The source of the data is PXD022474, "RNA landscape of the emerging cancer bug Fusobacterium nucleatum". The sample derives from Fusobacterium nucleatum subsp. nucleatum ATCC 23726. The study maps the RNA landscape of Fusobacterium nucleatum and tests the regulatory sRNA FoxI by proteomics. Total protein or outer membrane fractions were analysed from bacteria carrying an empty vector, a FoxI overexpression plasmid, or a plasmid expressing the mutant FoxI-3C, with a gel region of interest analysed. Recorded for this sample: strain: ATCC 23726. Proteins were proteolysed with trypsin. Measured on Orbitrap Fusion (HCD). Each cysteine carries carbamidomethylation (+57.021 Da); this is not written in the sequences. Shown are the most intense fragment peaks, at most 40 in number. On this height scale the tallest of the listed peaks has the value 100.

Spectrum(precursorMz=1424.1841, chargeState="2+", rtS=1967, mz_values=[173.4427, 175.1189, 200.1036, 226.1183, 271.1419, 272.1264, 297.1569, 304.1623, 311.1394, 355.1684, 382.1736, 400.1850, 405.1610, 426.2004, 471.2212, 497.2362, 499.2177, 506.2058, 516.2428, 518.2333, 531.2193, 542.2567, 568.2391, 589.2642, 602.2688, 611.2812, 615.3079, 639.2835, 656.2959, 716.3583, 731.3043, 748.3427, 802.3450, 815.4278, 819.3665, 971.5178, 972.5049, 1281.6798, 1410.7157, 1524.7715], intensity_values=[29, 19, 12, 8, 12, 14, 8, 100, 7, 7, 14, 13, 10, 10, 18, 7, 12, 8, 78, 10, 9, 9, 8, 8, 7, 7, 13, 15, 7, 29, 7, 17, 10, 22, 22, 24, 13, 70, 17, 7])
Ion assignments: y1 +R at 175.1189 | y2 +E at 304.1623 | y4 +PD at 516.2428 | y5 +V at 615.3079 | y6 +T at 716.3583 | y7 +V at 815.4278 | y9 +GV at 971.5178 | y12 +PNV at 1281.6798 | y13 +E at 1410.7157 | b3 +AGA at 200.1036 | b4 +A at 271.1419 | b5 +E at 400.1850 | b6 +A at 471.2212 | b7 +A at 542.2567 | b8 +N at 656.2959 | b9 +Y at 819.3665 | y4-NH3 at 499.2177 | b5-H2O at 382.1736 | b8-NH3 at 639.2835 | b9-NH3 at 802.3450 | internal AAE at 272.1264 | internal PFC at 405.1610 | internal PFCT at 506.2058
Best candidate: AGAAEAANYPFCTIEPNVGVVTVPDER - 99%
PTMs: only the fixed ones | Elemental formula: C124H191N33O42S | Explained intensity: 77% | Protein match: Ribosome-binding ATPase YchF (ychF, D5RB30) | Protein positions: 24-50 | Observed mass: 2846.354 Da | Residues whose order the peaks leave open: A1-A3, P10-I14, P16-V18, G19-V20, P24-D25